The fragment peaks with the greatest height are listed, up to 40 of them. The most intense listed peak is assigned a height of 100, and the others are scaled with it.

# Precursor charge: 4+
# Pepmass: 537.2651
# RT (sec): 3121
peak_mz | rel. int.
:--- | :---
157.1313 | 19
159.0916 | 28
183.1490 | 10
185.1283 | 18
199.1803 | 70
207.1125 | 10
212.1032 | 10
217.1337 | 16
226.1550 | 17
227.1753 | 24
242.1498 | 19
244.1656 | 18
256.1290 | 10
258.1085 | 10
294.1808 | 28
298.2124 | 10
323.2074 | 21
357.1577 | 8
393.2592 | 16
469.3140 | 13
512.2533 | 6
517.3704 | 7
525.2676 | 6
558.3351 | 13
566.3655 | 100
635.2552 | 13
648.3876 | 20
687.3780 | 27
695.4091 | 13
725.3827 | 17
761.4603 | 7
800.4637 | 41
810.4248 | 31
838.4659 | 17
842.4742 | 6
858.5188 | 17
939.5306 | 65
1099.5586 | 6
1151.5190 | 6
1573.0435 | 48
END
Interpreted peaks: [(159.0916, "immonium W"), (199.1803, "a2"), (227.1753, "b2"), (294.1808, "y2"), (512.2533, "y4"), (1151.5190, "y10-H2O")]
Matches:
- ILQEAWHVGRDEAEAM(+15.99)FK	about even, 60%

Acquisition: Sample source (organism): Schistosoma mansoni. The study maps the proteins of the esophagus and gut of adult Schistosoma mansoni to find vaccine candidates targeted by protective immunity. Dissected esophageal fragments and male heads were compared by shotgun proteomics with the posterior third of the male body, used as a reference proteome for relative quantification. Recorded for this sample: material: esophageal fragment; time: adult, 45 days after mouse infection. Protein cleavage by trypsin.